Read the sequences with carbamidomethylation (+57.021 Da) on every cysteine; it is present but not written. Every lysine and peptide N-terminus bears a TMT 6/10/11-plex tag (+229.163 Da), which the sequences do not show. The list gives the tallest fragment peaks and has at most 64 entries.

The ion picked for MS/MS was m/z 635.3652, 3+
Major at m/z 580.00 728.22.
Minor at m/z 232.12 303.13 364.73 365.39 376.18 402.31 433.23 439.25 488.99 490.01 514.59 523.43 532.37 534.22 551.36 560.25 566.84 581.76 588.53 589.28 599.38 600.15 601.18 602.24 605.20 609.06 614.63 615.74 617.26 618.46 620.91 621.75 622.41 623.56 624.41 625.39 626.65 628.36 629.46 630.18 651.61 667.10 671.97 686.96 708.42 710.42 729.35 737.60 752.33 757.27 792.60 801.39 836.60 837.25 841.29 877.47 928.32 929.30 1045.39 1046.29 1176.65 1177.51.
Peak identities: 488.99 y5, 560.25 y6 +A, 728.22 y8 +PA, 364.73 y8++, 928.32 y10 +SL, 737.60 y15++, 877.47 b6, 532.37 b8++ +VS, 1176.65 b9 +L, 589.28 b9++, 708.42 b12++ +PAA, 1045.39 b8-H2O, 523.43 b8-H2O++, 580.00 b9-H2O++, 628.36 b10-H2O++, 490.01 y5 isotope, 729.35 y8 isotope, 929.30 y10 isotope, 1046.29 b8-H2O isotope, 1177.51 b9 isotope
Ranking:
#1 NSYLGLVSLPAASVAGR, 99%
Mods: only the fixed ones
Error: +0.4 ppm
Share of listed intensity explained: 70%
Backbone bonds with an ion: 7 of 16
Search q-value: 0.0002
Order not fixed by the main ion series: N1-S2, Y3-L6, P10-A11, S13-R17

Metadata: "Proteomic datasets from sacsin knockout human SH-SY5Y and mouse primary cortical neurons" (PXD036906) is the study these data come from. Biological source: Mus musculus. Proteolysis was carried out with trypsin. Ion dissociation was performed by CID. Fragment masses are of low resolution, good to about 0.5 m/z.